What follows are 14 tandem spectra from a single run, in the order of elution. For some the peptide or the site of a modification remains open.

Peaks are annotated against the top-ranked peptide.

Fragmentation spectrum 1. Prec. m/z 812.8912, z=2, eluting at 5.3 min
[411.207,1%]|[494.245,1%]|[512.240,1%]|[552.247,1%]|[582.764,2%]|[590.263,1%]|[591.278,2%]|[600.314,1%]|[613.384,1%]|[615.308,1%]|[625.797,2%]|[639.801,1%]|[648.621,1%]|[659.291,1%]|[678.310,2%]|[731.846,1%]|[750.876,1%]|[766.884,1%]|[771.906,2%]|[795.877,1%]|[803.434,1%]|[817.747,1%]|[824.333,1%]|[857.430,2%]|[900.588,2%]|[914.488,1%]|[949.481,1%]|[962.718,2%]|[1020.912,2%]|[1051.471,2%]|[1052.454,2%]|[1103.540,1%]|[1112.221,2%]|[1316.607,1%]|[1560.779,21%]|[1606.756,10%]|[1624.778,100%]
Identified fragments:
- b6, 824.333
- b8, 1051.471
- b9(2+), 590.263
- b10(2+), 639.801
- b5-18, 659.291
- precursor, 1624.778
Call: QNRYDM(+15.99)NIQVEAK
Probability: 90%
Share of listed intensity explained: 59%

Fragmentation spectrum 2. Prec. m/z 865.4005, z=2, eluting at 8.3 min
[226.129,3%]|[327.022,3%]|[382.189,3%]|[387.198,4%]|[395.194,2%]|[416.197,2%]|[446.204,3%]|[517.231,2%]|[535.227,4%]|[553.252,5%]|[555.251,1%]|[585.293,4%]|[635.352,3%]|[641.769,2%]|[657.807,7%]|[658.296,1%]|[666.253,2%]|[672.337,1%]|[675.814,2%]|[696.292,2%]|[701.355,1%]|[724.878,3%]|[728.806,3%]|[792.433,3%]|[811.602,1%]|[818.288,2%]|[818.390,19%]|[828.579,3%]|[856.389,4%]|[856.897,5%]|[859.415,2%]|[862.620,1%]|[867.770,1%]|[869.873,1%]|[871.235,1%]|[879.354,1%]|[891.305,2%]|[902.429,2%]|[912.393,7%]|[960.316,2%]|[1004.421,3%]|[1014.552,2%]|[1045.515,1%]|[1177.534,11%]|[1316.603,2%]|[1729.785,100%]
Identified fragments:
- y7, 818.390
- y10, 1177.534
- y11(2+), 657.807
- b4, 416.197
- b5, 553.252
- b8, 912.393
- precursor-18(2+), 856.389
- precursor-17(2+), 856.897
- precursor, 1729.785
- int(HPF), 382.189
Call: GTWAHPFDPQSTEEK
Probability: 60%
Next best: other 40%

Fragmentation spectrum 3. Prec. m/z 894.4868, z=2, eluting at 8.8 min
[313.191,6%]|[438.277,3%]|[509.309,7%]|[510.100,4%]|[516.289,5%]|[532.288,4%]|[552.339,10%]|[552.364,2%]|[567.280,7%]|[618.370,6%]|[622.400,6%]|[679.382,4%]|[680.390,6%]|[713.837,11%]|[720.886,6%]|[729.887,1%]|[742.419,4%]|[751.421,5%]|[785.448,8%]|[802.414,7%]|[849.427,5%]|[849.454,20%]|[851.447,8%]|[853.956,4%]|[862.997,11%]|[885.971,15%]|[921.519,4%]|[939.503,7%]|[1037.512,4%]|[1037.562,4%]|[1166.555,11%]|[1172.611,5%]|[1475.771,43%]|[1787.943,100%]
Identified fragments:
- y7, 849.427
- y9, 1037.512
- y10, 1166.555
- y13, 1475.771
- y15(2+), 802.414
- b4, 313.191
- b6, 509.309
- b7, 622.400
- b8, 751.421
- b10, 939.503
- y13-17(2+), 729.887
- b10-18, 921.519
- precursor-17(2+), 885.971
- precursor, 1787.943
Call: LAGAPVLESTPPPHVM(+15.99)R
Probability: 90%
Share of listed intensity explained: 63%

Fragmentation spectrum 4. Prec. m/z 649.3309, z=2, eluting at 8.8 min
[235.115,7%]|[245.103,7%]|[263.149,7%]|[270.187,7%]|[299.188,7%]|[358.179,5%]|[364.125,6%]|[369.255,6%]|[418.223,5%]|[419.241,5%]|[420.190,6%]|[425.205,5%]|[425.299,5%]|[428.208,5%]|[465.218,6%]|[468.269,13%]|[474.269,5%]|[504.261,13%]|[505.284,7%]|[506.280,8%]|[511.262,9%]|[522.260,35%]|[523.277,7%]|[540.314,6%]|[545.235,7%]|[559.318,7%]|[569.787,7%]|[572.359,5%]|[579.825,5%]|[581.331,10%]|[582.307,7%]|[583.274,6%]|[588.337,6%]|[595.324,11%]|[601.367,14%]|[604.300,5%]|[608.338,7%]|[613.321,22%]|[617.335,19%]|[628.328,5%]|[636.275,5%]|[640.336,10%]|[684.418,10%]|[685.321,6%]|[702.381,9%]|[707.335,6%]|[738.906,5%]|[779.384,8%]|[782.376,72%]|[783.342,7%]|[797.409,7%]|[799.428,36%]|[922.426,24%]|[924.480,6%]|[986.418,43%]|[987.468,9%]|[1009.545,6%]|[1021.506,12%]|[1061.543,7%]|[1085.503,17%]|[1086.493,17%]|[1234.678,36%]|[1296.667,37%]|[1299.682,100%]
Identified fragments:
- y3, 425.205
- y4, 522.260
- y5, 685.321
- y6, 782.376
- y8, 986.418
- y9, 1085.503
- b4, 369.255
- y9-64, 1021.506
- b6-18, 595.324
- precursor-64(2+), 617.335
- precursor-18(2+), 640.336
- int(PYP), 358.179
Call: VLVGM(+15.99)PYPYDK
Probability: 99%
Share of listed intensity explained: 29%

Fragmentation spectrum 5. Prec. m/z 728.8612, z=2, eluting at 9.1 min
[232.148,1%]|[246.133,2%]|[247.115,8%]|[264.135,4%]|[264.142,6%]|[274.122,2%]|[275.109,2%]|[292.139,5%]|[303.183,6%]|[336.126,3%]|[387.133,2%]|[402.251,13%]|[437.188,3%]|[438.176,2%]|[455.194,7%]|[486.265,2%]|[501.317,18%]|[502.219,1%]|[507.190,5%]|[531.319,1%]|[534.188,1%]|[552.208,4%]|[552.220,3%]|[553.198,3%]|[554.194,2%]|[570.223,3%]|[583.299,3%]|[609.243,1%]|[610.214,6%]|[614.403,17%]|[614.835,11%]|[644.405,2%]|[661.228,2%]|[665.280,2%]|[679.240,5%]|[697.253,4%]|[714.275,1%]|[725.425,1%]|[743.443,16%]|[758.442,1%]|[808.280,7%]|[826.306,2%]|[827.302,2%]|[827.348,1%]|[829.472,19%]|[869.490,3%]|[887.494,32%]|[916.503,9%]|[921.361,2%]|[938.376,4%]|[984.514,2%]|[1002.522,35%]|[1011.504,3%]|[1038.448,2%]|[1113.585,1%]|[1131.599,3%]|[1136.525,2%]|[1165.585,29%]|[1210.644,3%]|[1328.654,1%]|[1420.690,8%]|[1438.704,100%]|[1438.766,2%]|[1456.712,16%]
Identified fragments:
- y3, 303.183
- y4, 402.251
- y5, 501.317
- y6, 614.403
- y7, 743.443
- y9, 887.494
- y10, 1002.522
- y11, 1165.585
- y11(2+), 583.299
- y12, 1328.654
- b3, 455.194
- b4, 570.223
- b6, 714.275
- y7-18, 725.425
- y9-18, 869.490
- y10-18, 984.514
- b2-18, 274.122
- b3-18, 437.188
- b4-18, 552.208
- b4-17, 553.198
- b5-17, 610.214
- b6-17, 697.253
- b9-17, 1038.448
- b10-18, 1136.525
- a2, 264.135
- precursor, 1456.712
Call: QYYDGSEIVVAGR
Probability: 99%
Share of listed intensity explained: 49%

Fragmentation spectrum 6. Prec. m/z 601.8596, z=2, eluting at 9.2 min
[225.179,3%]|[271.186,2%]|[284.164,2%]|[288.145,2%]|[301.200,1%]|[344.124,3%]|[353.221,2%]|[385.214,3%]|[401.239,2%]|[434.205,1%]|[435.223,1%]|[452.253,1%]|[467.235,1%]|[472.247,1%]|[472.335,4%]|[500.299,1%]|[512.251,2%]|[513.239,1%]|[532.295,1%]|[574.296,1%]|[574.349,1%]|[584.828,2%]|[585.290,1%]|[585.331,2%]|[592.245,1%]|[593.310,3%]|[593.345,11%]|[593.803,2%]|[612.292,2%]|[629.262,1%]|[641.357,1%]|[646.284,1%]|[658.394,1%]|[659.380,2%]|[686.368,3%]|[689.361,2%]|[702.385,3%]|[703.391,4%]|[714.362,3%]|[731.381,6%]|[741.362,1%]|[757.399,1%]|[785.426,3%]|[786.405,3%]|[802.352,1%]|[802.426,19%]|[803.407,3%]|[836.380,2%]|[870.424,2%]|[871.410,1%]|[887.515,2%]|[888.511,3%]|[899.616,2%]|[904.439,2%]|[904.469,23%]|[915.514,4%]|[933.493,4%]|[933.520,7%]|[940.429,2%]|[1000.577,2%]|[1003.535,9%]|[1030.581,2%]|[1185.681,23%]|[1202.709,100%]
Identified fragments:
- y4, 472.335
- y6, 658.394
- y8, 933.520
- b6, 731.381
- b7, 802.426
- b8, 915.514
- y7-17(2+), 385.214
- b6-17, 714.362
- a6, 703.391
- a8, 887.515
- precursor-17(2+), 593.345
- precursor, 1202.709
Call: RIFQGEALLR
Probability: 99%
Share of listed intensity explained: 53%

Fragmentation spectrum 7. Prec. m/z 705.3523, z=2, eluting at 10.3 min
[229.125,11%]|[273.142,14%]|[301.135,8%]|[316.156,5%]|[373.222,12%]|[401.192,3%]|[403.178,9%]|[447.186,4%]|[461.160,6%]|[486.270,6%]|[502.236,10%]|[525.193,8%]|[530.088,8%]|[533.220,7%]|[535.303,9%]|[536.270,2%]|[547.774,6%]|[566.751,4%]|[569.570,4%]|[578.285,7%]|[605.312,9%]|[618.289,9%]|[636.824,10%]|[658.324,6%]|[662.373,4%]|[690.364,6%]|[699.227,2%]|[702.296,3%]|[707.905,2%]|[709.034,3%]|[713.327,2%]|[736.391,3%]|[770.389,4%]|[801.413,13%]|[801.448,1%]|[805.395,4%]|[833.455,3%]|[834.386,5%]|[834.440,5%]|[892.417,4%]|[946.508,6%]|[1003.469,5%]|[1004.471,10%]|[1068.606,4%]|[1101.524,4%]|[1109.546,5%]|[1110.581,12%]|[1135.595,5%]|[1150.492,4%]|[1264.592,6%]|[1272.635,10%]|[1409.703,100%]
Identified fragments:
- y5, 605.312
- y8, 946.508
- y10, 1272.635
- y10(2+), 636.824
- b2, 301.135
- b5, 690.364
- b6, 805.395
- b7, 892.417
- b9, 1150.492
- b8-18, 1003.469
- b8-18(2+), 502.236
- b9-18(2+), 566.751
- precursor, 1409.703
Call: HYYLLDSEELK
Probability: 99%
Share of listed intensity explained: 44%

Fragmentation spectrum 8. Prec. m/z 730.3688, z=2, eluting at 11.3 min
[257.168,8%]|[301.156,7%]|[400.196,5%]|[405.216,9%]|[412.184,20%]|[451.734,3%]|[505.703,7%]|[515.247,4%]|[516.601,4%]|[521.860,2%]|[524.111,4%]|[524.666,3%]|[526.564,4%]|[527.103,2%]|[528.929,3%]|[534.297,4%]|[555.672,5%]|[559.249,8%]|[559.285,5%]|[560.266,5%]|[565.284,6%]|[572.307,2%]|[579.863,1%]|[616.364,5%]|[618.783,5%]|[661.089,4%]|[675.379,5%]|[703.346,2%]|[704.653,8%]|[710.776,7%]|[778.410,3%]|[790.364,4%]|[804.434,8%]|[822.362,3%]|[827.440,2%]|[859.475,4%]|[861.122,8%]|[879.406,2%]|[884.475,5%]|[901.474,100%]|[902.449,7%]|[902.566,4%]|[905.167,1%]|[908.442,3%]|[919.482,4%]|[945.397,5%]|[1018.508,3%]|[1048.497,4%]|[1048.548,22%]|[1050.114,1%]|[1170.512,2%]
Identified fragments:
- y6, 675.379
- y7, 804.434
- y8, 901.474
- y9, 1048.548
- b4, 412.184
- b5, 559.249
Call: (-17.03)-QTAQFPESNSLVR
Probability: 90%
Share of listed intensity explained: 46%

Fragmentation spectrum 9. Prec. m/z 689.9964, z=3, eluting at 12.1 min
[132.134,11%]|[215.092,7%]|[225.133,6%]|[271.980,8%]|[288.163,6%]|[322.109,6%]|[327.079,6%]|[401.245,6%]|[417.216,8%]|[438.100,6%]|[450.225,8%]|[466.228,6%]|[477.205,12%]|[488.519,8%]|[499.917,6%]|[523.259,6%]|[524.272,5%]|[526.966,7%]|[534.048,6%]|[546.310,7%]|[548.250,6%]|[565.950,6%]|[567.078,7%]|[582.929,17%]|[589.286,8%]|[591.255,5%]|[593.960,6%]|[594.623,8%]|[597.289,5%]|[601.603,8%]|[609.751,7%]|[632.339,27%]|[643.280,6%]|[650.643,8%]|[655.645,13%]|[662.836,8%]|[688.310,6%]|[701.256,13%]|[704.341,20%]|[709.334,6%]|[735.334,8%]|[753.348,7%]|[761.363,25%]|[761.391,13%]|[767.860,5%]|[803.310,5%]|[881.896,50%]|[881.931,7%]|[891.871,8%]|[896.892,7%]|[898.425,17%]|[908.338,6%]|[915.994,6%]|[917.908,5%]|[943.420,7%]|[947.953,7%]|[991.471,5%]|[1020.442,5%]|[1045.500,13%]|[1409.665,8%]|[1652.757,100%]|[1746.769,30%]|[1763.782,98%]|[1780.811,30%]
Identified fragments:
- y6, 632.339
- y7, 761.391
- y9, 1045.500
- y9(2+), 523.259
- y12(2+), 704.341
- y13(2+), 761.363
- y14, 1652.757
- y15, 1780.811
- y15-17, 1763.782
- y15-18(2+), 881.896
- b6-18, 643.280
Call: SSIQMNTNFFHESGLEAR
Probability: 90%
Share of listed intensity explained: 48%

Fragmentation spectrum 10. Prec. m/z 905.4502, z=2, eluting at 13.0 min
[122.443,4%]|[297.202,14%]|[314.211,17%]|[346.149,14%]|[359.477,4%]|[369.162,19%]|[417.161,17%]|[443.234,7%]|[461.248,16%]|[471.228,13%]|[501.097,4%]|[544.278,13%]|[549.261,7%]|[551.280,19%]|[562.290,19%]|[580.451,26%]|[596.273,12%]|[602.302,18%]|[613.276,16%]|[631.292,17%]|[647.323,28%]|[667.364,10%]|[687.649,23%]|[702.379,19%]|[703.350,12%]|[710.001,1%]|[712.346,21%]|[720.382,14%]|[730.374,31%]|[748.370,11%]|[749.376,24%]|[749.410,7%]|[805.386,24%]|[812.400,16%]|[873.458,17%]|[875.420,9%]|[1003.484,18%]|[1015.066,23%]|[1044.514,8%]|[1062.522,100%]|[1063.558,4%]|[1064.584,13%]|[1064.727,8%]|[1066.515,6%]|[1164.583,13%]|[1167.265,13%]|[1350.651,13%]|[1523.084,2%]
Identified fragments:
- y10, 1062.522
- y14(2+), 805.386
- b3, 314.211
- b4, 461.248
- b5, 647.323
- b6, 748.370
- y10-18, 1044.514
- b4-18, 443.234
Call: VTIM(+15.99)WTPPDSAVTGYR
Probability: 90%
Share of listed intensity explained: 28%

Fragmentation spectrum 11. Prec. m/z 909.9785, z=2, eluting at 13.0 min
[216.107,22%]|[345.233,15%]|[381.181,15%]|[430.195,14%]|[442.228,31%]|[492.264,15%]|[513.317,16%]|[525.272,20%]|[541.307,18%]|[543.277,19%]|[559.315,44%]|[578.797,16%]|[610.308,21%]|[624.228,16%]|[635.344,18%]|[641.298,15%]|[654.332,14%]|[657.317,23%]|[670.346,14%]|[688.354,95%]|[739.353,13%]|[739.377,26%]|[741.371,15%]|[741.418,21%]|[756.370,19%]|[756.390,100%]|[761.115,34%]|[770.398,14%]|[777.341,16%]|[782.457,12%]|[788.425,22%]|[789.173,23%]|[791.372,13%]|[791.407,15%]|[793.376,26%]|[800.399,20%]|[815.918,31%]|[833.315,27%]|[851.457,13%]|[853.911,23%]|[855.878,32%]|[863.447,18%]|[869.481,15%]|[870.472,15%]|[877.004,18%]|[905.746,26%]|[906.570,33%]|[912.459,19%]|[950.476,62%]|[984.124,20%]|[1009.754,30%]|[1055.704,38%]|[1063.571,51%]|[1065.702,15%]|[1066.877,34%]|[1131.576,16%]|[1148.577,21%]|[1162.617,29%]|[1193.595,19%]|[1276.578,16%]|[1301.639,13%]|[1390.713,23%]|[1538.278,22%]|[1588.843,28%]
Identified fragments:
- y5, 559.315
- y6, 688.354
- y8, 950.476
- y9, 1063.571
- y10, 1162.617
- b5, 543.277
- b6, 657.317
- b7, 756.390
- b8, 869.481
- y5-18, 541.307
- y6-18, 670.346
- y7-17, 770.398
- b5-18, 525.272
- b7-17, 739.353
- b8-18, 851.457
- int(IDVN), 442.228
Call: SQIDVNVIYVEPDTVK
Probability: 90%
Share of listed intensity explained: 36%

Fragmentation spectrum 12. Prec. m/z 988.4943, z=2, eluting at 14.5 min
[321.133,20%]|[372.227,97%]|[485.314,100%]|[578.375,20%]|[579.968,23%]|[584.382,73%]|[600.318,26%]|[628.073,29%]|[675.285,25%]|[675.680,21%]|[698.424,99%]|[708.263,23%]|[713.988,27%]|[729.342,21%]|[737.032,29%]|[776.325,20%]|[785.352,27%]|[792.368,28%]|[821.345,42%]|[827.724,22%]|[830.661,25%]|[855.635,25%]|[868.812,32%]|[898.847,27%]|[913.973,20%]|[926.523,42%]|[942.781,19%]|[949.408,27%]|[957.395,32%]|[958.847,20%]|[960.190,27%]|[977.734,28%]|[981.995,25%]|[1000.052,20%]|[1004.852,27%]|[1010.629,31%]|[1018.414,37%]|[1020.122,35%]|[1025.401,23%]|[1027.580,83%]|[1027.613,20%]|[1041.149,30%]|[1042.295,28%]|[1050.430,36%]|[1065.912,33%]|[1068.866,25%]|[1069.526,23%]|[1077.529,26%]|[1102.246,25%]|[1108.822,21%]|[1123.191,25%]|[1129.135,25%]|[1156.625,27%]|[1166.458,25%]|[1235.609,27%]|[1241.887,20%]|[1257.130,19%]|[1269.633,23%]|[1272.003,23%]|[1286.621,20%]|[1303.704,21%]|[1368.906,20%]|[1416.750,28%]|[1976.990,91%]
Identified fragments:
- y4, 372.227
- y5, 485.314
- y6, 584.382
- y7, 698.424
- y9, 926.523
- y10, 1027.580
- y13, 1416.750
- b7, 821.345
- b8, 949.408
Call: ALDMENFQTEVNVLPGAK
Probability: 90%
Share of listed intensity explained: 29%

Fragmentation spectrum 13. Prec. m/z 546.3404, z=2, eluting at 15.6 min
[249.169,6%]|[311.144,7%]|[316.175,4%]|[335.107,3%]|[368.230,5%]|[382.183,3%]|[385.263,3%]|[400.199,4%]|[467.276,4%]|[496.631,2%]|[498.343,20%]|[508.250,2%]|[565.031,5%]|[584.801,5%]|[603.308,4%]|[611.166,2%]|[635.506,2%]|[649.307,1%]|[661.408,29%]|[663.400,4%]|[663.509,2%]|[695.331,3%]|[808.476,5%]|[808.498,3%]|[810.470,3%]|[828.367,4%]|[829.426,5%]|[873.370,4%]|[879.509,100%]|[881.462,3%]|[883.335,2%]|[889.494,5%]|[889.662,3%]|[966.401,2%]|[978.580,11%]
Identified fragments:
- y3, 385.263
- y4, 498.343
- y5, 661.408
- y6, 808.476
- y7, 879.509
- y8, 978.580
- y3-17, 368.230
Call: IVAFYLLPR
Probability: 99%
Share of listed intensity explained: 65%

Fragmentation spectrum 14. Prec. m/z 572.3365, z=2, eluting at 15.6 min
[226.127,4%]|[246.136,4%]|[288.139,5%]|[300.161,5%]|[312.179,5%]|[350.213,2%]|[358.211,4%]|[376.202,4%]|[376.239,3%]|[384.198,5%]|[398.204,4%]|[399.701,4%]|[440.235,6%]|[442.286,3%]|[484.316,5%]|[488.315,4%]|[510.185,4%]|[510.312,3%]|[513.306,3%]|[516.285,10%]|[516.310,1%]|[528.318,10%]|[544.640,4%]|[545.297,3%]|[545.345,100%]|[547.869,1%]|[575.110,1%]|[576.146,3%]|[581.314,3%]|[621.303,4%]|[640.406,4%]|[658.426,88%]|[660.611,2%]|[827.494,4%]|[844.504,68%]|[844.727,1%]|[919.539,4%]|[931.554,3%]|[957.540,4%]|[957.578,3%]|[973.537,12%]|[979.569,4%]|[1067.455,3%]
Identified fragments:
- y4, 488.315
- y5, 545.345
- y6, 658.426
- y7, 844.504
- y8, 973.537
- b3, 300.161
- y3-17, 358.211
- y5-17, 528.318
- y6-18, 640.406
- b5-18, 581.314
Call: GLEWIGIISR
Probability: 99%
Share of listed intensity explained: 71%

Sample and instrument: Cleavage enzyme: trypsin.